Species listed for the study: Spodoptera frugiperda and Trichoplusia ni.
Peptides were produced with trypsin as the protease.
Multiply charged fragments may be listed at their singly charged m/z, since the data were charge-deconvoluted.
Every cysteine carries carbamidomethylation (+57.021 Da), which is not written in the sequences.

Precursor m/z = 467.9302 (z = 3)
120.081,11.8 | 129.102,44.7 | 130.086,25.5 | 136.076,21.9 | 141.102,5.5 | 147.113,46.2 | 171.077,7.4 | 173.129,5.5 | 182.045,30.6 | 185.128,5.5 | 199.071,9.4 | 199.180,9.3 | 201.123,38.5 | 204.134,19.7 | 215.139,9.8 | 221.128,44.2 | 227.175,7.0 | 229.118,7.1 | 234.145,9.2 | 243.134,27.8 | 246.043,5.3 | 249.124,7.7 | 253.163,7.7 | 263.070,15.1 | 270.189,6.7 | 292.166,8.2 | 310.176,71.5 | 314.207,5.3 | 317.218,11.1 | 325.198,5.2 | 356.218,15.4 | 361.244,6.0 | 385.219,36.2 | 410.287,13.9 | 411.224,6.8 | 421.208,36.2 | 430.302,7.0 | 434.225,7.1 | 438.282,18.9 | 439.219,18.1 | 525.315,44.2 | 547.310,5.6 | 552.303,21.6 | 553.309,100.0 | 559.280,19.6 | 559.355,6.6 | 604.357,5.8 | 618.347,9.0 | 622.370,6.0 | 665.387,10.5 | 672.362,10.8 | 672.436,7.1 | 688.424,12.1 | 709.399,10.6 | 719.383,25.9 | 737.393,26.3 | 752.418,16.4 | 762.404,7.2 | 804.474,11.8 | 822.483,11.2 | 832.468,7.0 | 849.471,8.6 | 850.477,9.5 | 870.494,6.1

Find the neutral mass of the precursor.
(m/z − 1.00728) × 3 = 1400.769 Da.

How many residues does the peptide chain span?
12 residues long.

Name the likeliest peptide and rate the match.
DIRPAPSLIEYK (prob. 99%)

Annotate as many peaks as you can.
553.31 = b5, 310.18 = y2, 147.11 = y1, 129.10 = y1-H2O, 525.32 = a5, 201.12 = a2, 385.22 = b3, 421.21 = y3-H2O, 243.13 = internal IE, 737.39 = b7, 719.38 = b7-H2O, 130.09 = y1-NH3, 136.08 = Y immonium, 552.30 = y4, 438.28 = internal IRPA, 439.22 = y3, 752.42 = y6, 356.22 = internal LIE, 822.48 = a8, 709.40 = a7, 665.39 = y5, 215.14 = internal IE-CO, 850.48 = b8, 199.18 = internal LI-CO, 849.47 = y7, 292.17 = y2-H2O, 229.12 = b2, 227.18 = internal LI, 832.47 = b8-H2O, 314.21 = internal SLI, 325.20 = internal RPA

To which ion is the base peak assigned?
The m/z 553.309 peak is b5, meaning the first 5 residues (DIRPA), charge 1+.

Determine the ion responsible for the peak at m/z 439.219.
The peak at m/z 439.219 belongs to y3, i.e. the last 3 residues (EYK), charge 1+.

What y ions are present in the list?
y1, y2, y3, y4, y5, y6 and y7.